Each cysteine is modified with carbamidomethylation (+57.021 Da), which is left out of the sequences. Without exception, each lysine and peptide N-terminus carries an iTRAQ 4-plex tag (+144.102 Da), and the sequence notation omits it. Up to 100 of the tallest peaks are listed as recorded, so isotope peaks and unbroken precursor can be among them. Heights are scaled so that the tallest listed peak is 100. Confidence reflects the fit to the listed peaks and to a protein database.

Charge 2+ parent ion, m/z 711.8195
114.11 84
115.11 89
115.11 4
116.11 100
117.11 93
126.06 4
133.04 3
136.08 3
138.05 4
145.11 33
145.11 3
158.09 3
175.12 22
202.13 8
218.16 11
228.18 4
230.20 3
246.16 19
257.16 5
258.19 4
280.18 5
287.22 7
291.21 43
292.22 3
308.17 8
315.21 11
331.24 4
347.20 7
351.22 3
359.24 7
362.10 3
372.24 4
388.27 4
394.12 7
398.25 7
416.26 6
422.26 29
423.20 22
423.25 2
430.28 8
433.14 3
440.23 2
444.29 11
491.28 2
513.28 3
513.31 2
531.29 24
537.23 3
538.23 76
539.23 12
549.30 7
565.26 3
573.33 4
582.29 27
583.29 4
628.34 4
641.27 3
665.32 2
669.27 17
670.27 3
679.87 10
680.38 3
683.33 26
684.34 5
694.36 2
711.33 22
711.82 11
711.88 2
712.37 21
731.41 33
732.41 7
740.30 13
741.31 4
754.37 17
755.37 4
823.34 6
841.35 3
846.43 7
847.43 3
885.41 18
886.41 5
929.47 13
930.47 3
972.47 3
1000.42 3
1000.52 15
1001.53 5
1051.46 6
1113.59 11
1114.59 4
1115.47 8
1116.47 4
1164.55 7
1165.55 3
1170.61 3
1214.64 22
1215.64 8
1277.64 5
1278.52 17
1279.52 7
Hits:
1) YDDMATCMK (near certain)
Modified residues: only the fixed ones
Calculated monoisotopic mass: 1421.6233 Da
Precursor error: +0.8 ppm
Protein: 14-3-3 protein theta (Ywhaq, P68254)
Location: 19-27
Taxon: Mus musculus
Order taken from the database: none
Assigned peaks: 114.11: reporter ion; 115.11: reporter ion; 115.11: reporter ion; 116.11: reporter ion; 117.11: reporter ion; 133.04: imm(C(cam)); 136.08: imm(Y); 145.11: cleaved tag; 280.18: a1; 291.21: y1; 292.22: y1 M+1; 308.17: b1; 362.10: int DDM; 422.26: y2; 423.20: b2; 433.14: int DDMA; 538.23: b3; 539.23: b3 M+1; 565.26: y3-NH3; 582.29: y3; 583.29: y3 M+1; 641.27: a4; 665.32: y4-H2O; 669.27: b4; 670.27: b4 M+1; 683.33: y4; 684.34: y4 M+1; 711.82: p(2+); 740.30: b5; 741.31: b5 M+1; 754.37: y5; 755.37: y5 M+1; 823.34: b6-H2O; 841.35: b6; 885.41: y6; 886.41: y6 M+1; 1115.47: y8; 1116.47: y8 M+1

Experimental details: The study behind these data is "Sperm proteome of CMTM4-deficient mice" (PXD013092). Organism: Mus musculus. Conditions of this sample: material: sperm; itraq mix: Cmtm4 knockout and wild type. The peptides result from digestion with trypsin. Instrument for these spectra: Q Exactive.